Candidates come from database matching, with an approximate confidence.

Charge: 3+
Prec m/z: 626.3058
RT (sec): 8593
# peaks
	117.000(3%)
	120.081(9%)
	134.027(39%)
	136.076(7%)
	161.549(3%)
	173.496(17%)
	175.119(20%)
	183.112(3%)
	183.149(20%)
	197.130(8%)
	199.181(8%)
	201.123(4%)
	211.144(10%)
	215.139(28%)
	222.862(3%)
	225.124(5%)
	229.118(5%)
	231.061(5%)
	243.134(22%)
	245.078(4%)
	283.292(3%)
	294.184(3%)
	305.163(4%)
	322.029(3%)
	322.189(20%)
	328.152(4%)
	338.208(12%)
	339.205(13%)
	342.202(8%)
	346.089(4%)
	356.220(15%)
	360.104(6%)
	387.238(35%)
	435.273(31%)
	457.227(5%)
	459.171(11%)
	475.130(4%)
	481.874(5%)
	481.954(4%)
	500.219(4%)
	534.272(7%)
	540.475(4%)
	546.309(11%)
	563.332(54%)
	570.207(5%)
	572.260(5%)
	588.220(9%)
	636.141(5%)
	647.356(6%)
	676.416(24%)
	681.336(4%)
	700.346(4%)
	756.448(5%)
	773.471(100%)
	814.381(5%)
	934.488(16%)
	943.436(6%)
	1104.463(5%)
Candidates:
1. EIILDDDEC[Carboxymethyl]PLQIFR, probability 0.99
Modified residues: carboxymethylation on C9 | Theoretical neutral mass: 1875.8924 Da | Precursor error: +1.7 ppm | Bond coverage: 10 of 14 | Protein: Afadin (AFDN, P55196) | Measured neutral mass: 1875.896 Da
Assigned peaks: 773.471 (y6), 563.332 (y4), 387.238 (y6^2), 435.273 (y3), 215.139 (a2), 676.416 (y5), 243.134 (b2), 175.119 (y1), 322.189 (y2), 183.149 (int PL-CO), 934.488 (y7), 356.220 (b3), 339.205 (int PLQ), 338.208 (b3-H2O), 546.309 (y4-NH3), 459.171 (int LDDD), 211.144 (int PL), 120.081 (imm(F)), 342.202 (int ILD), 943.436 (b8), 360.104 (int DDE), 225.124 (b2-H2O), 756.448 (y6-NH3), 229.118 (int LD), 231.061 (int DD), 814.381 (b7), 346.089 (int DDD), 500.219 (int C[Carboxymethyl]PLQ), 475.130 (int DDDE), 305.163 (y2-NH3), 245.078 (int DE), 201.123 (int LD-CO)

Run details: organism=Homo sapiens. The sample: material: immortalized podocytes, streptavidin pulldown; treatment: BioID bait Rac1; genotype: nucleotide-free mutant. Digested with trypsin. The instrument used was Orbitrap Fusion.